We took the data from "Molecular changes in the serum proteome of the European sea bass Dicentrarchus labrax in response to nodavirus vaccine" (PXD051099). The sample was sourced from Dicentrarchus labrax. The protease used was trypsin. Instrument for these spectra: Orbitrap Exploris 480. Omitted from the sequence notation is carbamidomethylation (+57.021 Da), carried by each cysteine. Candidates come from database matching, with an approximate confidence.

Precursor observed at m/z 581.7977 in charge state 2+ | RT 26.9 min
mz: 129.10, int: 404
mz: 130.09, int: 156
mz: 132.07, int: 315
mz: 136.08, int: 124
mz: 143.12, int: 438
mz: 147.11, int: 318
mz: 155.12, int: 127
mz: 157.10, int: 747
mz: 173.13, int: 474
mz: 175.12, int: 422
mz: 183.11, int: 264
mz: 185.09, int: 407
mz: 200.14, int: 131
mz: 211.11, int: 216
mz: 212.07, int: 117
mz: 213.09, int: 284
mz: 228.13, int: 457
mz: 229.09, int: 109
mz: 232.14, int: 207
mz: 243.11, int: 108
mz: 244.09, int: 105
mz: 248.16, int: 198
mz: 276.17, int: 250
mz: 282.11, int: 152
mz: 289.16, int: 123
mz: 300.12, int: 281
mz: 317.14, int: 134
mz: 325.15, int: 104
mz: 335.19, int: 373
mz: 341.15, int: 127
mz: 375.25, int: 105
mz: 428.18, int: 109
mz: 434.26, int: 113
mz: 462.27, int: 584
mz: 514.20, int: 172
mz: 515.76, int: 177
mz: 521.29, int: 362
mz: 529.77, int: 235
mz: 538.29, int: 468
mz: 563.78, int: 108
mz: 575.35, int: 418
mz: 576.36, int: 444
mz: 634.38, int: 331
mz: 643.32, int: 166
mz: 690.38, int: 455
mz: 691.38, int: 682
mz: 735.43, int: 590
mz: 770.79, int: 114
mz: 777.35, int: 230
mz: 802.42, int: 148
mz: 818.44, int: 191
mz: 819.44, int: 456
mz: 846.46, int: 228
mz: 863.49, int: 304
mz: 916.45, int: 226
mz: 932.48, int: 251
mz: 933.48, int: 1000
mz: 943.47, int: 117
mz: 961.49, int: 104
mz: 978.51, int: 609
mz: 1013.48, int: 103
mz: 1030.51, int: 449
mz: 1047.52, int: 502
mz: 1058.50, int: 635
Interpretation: SPDQTLSVSTK, probability 90%
PTMs: none; Chemical formula: C48H83N13O20; Calculated monoisotopic mass: 1161.5877 Da; Backbone bonds with an ion: 10 of 10; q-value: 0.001; From protein: Complement component C8 gamma chain (CO8G, E6ZIH6); Order taken from the database: none
Annotated peaks:
y1-18	129.10
y1-17	130.09
y1	147.11
a2	157.10
b2	185.09
y2	248.16
b3-18	282.11
b3	300.12
y3	335.19
b4	428.18
y4	434.26
y5	521.29
y10-17^2	529.77
y10^2	538.29
y6	634.38
y7	735.43
y8-17	846.46
y8	863.49
y9-17	961.49
y9	978.51